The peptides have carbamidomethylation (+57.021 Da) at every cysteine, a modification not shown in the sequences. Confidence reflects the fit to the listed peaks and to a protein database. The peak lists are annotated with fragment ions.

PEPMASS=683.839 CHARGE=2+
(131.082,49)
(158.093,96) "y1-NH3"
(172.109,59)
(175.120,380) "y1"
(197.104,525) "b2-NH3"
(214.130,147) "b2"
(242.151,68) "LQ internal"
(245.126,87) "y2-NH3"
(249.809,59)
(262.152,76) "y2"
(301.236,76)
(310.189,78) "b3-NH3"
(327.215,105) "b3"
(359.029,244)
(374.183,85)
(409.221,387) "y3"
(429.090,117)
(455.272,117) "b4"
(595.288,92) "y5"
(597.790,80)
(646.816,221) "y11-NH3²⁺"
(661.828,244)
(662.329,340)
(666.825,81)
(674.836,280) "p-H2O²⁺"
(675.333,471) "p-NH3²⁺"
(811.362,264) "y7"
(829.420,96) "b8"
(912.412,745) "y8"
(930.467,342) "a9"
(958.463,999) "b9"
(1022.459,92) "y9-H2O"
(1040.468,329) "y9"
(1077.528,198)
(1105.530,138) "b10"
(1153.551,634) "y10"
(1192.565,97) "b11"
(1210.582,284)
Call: GRLQTESGEFSR
Assignment confidence: 0.99
Mods: none
Formula: C56H91N19O21
Share of listed intensity explained: 78%
Bond coverage: 9 of 11
Protein match: Myosin-2 (Myh2, G3UW82)
Neutral mass: 1365.663 Da
Order not shown by the fragments: G1-R2, E6-S7

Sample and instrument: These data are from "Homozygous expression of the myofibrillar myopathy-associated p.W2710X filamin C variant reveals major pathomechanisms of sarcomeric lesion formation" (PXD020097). The material is from Mus musculus. Conditions of this sample: material: soleus muscle fiber sarcoplasm, laser-microdissected; extract: tryptic digest. The proteins were cleaved with trypsin. Analysis was carried out on Q Exactive.